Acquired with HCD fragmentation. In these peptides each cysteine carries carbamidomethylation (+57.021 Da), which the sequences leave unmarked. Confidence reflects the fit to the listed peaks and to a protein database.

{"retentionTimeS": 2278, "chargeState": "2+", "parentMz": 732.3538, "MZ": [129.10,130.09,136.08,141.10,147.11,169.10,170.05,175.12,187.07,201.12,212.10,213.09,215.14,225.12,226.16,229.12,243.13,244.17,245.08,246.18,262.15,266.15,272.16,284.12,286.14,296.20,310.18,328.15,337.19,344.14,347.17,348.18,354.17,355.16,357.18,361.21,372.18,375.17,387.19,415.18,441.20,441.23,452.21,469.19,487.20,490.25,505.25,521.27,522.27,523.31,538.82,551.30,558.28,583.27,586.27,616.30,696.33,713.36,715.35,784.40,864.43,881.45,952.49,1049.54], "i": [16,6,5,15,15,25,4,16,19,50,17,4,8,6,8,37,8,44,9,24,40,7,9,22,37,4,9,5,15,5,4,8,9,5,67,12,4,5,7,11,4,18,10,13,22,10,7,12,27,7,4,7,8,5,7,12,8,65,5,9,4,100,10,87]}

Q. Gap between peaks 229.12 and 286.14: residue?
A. A gap of 57.02 fits glycine (G), residue mass 57.02.

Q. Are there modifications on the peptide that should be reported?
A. No, nothing to report.

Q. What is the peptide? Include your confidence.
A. DLGEPAPAPPAADSR
Posterior probability: 0.90

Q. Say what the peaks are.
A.
141.10 internal PA-CO
169.10 internal PA
175.12 y1
187.07 internal GE
201.12 a2
229.12 b2
262.15 y2
266.15 internal PAP
284.12 internal GEP
286.14 b3
337.19 internal PAPA
348.18 y7-H2O 2+
355.16 internal GEPA
357.18 y7 2+
387.19 a4
415.18 b4
441.23 y9 2+
452.21 internal PPAAD
583.27 b6
616.30 y6
696.33 y7-NH3
713.36 y7
784.40 y8
881.45 y9
952.49 y10
1049.54 y11

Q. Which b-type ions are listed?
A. b2, b3, b4 and b6.

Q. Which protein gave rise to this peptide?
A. Splicing factor, arginine/serine-rich 19 (SCAF1, Q9H7N4), residues 462 to 476.